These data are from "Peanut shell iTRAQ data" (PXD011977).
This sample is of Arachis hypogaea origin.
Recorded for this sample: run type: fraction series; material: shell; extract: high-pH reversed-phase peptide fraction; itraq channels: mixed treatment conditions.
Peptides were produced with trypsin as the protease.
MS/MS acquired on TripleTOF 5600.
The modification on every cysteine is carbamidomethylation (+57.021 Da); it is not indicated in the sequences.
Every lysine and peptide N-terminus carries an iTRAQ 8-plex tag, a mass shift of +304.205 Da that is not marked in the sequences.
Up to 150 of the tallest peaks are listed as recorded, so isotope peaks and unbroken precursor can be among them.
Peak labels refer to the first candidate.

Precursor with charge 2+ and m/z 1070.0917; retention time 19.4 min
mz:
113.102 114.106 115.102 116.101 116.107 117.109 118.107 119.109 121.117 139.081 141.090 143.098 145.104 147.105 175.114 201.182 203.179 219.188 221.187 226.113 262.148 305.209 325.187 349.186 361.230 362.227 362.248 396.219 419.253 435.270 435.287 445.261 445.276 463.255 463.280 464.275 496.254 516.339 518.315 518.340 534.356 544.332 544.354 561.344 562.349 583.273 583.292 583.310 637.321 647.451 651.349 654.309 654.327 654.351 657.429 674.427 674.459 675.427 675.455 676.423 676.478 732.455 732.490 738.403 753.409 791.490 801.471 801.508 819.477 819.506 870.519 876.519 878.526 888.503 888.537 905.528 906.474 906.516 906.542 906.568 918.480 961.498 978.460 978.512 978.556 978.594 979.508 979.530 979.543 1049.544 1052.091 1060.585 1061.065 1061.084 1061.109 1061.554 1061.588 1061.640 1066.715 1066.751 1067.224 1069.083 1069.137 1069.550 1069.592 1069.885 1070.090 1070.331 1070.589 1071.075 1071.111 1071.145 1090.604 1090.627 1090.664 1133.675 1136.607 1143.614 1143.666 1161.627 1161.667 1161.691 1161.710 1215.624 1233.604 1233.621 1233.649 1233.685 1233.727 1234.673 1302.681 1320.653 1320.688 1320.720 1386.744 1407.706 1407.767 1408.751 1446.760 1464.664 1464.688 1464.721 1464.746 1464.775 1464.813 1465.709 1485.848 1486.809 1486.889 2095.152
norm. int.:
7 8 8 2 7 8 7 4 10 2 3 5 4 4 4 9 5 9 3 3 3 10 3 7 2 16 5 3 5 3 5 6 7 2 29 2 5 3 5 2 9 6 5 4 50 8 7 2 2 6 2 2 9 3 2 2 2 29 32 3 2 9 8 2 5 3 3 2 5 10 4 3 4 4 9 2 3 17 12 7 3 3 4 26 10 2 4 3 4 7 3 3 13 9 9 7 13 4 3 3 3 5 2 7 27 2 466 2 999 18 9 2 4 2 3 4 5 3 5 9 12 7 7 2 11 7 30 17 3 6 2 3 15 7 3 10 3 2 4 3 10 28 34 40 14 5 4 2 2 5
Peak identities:
- 262.148: y2 +SR
- 349.186: y3 +S
- 496.254: y4 +F
- 583.292: y5 +S
- 654.327: y6 +A
- 978.512: y9 +PQV
- 1049.544: y10 +A
- 1233.621: y12 +PS
- 1320.653: y13 +S
- 1407.706: y14 +S
- 1464.721: y15 +G
- 362.227: b1 +G
- 463.280: b2 +T
- 562.349: b3 +V
- 675.427: b4 +I
- 732.455: b5 +G
- 819.477: b6 +S
- 906.516: b7 +S
- 1090.604: b9 +PS
- 1161.627: b10 +A
- 1386.744: b12 +PQ
- 1485.848: b13 +V
- 1215.624: y12-H2O
- 445.276: b2-H2O
- 544.332: b3-H2O
- 657.429: b4-H2O
- 801.471: b6-H2O
- 888.503: b7-H2O
- 1143.614: b10-H2O
- 435.287: a2
- 534.356: a3
- 791.490: a6
- 878.526: a7
- 1061.065: parent-H2O²⁺
- 325.187: internal-PQV
- 113.102: tag reporter
- 114.106: tag reporter
- 115.102: tag reporter
- 116.107: tag reporter
- 117.109: tag reporter
- 118.107: tag reporter
- 119.109: tag reporter
- 121.117: tag reporter
- 979.508: y9 isotope
Sequence: GTVIGSSPSAPQVASFSSR, probability 99%
Matched intensity: 16%; Bond coverage: 15 of 18; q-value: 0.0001; Precursor neutral mass: 2138.169 Da; Order not shown by the fragments: P8-S9, P11-Q12, S18-R19